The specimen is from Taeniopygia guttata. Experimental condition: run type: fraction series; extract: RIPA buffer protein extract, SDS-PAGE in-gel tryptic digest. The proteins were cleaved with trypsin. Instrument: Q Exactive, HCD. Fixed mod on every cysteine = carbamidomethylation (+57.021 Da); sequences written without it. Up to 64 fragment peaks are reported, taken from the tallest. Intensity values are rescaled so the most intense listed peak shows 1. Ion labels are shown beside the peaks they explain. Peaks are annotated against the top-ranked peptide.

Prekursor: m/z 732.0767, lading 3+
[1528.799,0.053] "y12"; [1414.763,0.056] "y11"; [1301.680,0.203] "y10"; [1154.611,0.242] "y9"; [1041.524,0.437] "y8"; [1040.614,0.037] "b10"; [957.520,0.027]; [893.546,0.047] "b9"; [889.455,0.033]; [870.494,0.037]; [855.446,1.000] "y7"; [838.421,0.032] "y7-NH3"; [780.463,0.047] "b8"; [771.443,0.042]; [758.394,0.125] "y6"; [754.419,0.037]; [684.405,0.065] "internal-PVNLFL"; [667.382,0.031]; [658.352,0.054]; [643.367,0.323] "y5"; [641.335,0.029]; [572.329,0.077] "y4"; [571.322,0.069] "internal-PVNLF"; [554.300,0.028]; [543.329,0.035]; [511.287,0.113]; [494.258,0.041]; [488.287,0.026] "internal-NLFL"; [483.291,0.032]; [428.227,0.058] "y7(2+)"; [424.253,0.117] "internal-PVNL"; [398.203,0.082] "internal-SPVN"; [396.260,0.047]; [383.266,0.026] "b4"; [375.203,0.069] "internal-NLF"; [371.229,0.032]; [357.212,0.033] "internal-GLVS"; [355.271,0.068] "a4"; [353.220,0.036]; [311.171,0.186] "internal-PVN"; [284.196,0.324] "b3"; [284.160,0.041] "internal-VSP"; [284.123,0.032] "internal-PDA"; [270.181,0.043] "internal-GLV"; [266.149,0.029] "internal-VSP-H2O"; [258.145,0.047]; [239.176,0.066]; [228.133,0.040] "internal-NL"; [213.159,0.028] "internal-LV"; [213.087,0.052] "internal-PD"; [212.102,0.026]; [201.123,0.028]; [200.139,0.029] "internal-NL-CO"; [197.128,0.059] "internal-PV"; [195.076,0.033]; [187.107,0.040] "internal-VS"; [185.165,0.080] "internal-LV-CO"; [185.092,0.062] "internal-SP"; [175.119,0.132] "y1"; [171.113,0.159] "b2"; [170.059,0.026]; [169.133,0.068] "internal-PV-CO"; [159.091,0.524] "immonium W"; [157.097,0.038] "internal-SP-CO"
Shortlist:
* LGLVSPVNLFLWPDAFIHR 0.99
Mods: none | Chemical formula: C107H160N26O24 | Mass error: -0.7 ppm